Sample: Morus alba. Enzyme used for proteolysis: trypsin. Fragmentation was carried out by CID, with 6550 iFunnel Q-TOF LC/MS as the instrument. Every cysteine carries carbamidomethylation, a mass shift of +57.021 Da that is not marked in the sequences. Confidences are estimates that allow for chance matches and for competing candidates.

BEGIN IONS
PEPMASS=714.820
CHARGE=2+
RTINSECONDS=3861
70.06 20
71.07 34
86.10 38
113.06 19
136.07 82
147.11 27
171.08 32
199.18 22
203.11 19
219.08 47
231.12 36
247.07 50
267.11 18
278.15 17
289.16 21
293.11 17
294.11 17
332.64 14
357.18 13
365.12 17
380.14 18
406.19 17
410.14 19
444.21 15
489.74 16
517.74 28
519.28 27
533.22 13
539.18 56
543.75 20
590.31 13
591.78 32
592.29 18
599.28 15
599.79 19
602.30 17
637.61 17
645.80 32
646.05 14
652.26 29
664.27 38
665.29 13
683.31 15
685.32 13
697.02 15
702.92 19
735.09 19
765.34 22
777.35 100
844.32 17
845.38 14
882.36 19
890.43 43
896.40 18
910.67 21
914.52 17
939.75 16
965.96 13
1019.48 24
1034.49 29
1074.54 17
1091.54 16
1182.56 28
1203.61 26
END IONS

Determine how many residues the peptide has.
The peptide has 11 residues.

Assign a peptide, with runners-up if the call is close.
* DMYEILMDENR [probable, 90%]

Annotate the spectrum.
y6 at 777.35 | b4 at 539.18 | b2 at 247.07 | a2 at 219.08 | y7 at 890.43 | imm L/I at 86.10 | y5 at 664.27 | y9^2 at 591.78 | b5 at 652.26 | y9 at 1182.56 | internal YEIL at 519.28 | y8 at 1019.48 | b6 at 765.34 | y2 at 289.16 | b3 at 410.14 | b7 at 896.40 | y5^2 at 332.64 | y4 at 533.22

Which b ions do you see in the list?
b2, b3, b4, b5, b6 and b7.

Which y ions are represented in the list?
y2, y4, y5, y6, y7, y8 and y9.

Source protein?
Activator of 90 kDa heat shock protein ATPase-1-like protein (L484_028032, W9SFX3, Morus notabilis), residues 230 to 240.